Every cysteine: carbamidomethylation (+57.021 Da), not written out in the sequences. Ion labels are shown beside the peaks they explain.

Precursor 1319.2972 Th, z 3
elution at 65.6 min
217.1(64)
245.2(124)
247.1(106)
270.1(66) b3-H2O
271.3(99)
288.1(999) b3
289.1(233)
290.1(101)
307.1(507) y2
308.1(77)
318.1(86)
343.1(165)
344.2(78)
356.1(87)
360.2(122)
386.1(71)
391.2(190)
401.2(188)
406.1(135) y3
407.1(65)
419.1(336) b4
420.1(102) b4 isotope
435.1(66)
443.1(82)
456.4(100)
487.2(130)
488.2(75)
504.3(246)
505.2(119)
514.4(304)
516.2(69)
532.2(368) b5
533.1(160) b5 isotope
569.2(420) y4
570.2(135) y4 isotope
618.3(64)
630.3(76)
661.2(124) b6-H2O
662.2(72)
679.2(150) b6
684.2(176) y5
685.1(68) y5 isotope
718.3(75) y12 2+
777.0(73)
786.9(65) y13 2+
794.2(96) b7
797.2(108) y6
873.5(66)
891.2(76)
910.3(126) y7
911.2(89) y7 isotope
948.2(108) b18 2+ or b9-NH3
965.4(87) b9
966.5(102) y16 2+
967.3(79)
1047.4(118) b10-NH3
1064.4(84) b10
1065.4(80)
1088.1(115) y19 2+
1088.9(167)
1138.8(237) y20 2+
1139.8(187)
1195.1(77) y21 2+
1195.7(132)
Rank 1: TADMLFDNGVLTCEITGGEIFVHPNANEILDYVCK (prob. 99%)
Elemental formula: C173H267N43O57S3
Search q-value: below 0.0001
Protein match: Antilisterial bacteriocin subtilosin biosynthesis protein AlbA (albA, P71011)
Precursor neutral mass: 3954.870 Da
Stretches of unproven order: T1-D3, N8-G9, L11-E14, G17-E19, I20-V22, P24-E28, C34-K35

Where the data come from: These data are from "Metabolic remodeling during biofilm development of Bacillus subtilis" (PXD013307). Material from Bacillus subtilis subsp. subtilis NCIB 3610 = ATCC 6051 = DSM 10 was analysed. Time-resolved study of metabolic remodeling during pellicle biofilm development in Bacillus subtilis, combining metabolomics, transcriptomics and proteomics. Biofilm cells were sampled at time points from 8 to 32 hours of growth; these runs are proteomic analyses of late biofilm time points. The sample: strain: NCIB 3610; material: pellicle biofilm cells; time: 32 h. Proteolysis: trypsin. Precursor fragmentation: HCD. Fragment masses are of low resolution, good to about 0.5 m/z.